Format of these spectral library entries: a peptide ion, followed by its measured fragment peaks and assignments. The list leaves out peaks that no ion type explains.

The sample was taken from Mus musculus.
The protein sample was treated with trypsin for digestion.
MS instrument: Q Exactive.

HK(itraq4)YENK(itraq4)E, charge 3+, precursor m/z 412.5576
* 102.055   3 Imm-E
* 110.071   100 Imm-H
* 136.076   17 Imm-Y
* 145.108   36 cleaved tag
* 205.635   41 b2 2+
* 278.161   13 b3-H2O 2+
* 287.167   5 b3 2+
* 293.113   2 int(YE)
* 351.688   4 b4 2+
* 387.247   3 int(NK(itraq4))
* 393.237   2 b2-NH3
* 402.248   4 y2-H2O
* 408.272   2 int(K(itraq4)Y-CO)
* 410.263   3 b2
* 420.256   12 y2
* 436.268   4 int(K(itraq4)Y)
* 516.291   5 y3-H2O
* 517.276   5 y3-NH3
* 534.301   14 y3
* 549.805   11 y6 2+
* 645.333   8 y4-H2O
* 663.342   6 y4
* 679.357   3 int(K(itraq4)YEN)
* 826.408   5 y5
Confidence: near certain

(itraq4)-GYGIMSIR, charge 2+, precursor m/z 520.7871
* 136.076   27 Imm-Y
* 145.109   47 cleaved tag
* 158.092   19 y1-NH3
* 174.135   11 a1
* 175.119   100 y1
* 202.130   17 b1
* 271.176   16 y2-NH3
* 288.203   13 y2
* 337.200   10 a2
* 365.193   9 b2
* 422.216   30 b3
* 489.249   8 y4-NH3
* 506.275   12 y4
* 507.307   13 a4
* 535.300   37 b4
* 666.341   14 b5
* 676.382   26 y6
* 735.362   16 b6-H2O
* 753.374   11 b6
* 839.445   31 y7
Confidence: near certain